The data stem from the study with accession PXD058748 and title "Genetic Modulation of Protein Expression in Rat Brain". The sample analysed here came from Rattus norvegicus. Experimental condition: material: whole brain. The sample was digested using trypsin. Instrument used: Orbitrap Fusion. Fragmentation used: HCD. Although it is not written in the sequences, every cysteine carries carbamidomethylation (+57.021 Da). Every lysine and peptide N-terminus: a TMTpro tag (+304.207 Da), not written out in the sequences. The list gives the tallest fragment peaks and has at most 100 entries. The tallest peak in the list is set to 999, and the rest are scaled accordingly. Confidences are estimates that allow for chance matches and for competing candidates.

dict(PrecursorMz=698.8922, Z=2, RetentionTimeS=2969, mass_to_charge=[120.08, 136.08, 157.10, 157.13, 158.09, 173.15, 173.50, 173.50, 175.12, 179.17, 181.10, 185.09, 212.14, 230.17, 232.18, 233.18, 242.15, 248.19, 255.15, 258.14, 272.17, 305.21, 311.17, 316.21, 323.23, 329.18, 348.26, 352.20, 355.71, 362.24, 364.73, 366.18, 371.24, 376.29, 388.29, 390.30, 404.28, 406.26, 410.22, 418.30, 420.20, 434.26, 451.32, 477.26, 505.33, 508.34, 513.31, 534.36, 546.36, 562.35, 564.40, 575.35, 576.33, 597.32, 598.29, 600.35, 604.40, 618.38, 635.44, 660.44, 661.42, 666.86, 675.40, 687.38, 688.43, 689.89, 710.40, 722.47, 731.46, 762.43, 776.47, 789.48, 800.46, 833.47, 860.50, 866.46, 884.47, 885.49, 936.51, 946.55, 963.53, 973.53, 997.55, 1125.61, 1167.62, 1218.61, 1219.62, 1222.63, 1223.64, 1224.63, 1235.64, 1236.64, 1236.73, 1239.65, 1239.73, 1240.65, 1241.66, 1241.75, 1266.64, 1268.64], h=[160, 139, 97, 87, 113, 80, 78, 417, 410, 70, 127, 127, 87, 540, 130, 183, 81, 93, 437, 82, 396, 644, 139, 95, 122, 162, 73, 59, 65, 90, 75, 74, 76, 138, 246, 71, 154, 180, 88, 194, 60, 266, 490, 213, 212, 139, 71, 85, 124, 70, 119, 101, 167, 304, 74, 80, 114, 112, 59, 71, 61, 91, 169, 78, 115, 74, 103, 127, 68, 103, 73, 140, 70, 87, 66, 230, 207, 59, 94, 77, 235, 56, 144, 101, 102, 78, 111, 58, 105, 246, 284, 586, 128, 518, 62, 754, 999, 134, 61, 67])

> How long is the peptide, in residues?
Peptide length = 9 residues.

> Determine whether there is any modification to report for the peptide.
Negative.

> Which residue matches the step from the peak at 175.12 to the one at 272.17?
The match is proline (P): gap 97.05, residue mass 97.05.

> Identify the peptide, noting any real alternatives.
EYLSSLQPR [99%]

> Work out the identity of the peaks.
Imm-Y: 136.08
y1-NH3: 158.09
y1: 175.12
y2-NH3: 255.15
y2: 272.17
cleaved tag: 305.21
int SLQ-H2O: 311.17
int SLQ: 329.18
a1: 406.26
b1: 434.26
y4: 513.31
b2: 597.32
y5: 600.35
y6: 687.38
precursor-H2O 2+: 689.89
b3: 710.40
y7: 800.46
b5-H2O: 866.46
b5: 884.47
y8: 963.53
b6: 997.55
b7: 1125.61

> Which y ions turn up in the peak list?
y1, y2, y4, y5, y6, y7 and y8.